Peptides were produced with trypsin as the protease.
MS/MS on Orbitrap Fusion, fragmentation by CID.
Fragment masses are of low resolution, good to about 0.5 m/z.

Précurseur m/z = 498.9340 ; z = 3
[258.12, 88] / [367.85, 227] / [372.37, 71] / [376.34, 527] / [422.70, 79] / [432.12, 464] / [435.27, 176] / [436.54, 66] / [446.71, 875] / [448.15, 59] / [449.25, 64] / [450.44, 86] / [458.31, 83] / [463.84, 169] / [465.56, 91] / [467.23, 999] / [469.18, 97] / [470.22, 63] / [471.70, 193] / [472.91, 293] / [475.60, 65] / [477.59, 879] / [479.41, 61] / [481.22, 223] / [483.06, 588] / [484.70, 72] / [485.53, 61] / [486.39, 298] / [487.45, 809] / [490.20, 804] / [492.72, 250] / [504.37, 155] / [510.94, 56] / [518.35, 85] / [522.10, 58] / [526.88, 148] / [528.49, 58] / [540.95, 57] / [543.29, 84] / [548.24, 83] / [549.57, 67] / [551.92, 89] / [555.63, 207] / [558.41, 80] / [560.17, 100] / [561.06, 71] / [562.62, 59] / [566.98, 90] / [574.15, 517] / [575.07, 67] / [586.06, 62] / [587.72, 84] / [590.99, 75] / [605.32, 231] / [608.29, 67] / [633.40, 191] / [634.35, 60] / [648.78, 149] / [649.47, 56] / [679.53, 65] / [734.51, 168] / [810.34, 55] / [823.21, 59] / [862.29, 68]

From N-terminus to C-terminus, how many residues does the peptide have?
Peptide length = 8 residues.

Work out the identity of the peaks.
y1 +K(tmt) (376.34) | y2 +Q (504.37) | y3 +E (633.40) | b2 +(tmt)-DI (458.31) | b3 +M(ox) (605.32) | b4 +E (734.51) | b4++ (367.85) | b5++ +Q (432.12) | y2-H2O (486.39) | y7-H2O++ (566.98) | b5-H2O++ (422.70) | b6-H2O++ (487.45) | y3 isotope (634.35)

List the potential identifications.
1. (tmt)-DIM(ox)EQEQK(tmt)	very strong, 99%

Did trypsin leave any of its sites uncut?
None.

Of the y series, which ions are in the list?
y1, y2 and y3.